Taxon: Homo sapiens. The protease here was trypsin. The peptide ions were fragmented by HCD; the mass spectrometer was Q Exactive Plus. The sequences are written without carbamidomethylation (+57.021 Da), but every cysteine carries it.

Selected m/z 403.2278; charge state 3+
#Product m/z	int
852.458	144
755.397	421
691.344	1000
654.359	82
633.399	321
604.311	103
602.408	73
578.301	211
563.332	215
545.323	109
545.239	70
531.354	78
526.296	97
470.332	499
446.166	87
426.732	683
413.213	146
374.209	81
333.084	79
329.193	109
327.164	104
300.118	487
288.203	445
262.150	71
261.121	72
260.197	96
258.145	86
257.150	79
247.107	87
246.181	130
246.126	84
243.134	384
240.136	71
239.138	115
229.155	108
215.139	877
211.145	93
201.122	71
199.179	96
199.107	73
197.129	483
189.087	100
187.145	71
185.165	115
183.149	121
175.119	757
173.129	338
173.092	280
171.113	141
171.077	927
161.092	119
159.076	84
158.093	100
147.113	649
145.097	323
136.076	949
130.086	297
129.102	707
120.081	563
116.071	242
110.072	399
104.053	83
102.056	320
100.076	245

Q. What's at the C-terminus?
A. That is lysine (K).

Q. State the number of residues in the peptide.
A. 10 residues.

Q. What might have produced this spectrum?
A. IELPTQLHEK
Confidence: very high, 99%

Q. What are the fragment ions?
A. {"102.056": "imm E", "110.072": "imm H", "129.102": "y1-H2O", "130.086": "y1-NH3", "147.113": "y1", "215.139": "a2", "243.134": "b2", "258.145": "y2-H2O", "327.164": "int. PTQ", "413.213": "y3", "426.732": "y7^2", "526.296": "y4", "654.359": "y5", "755.397": "y6", "852.458": "y7"}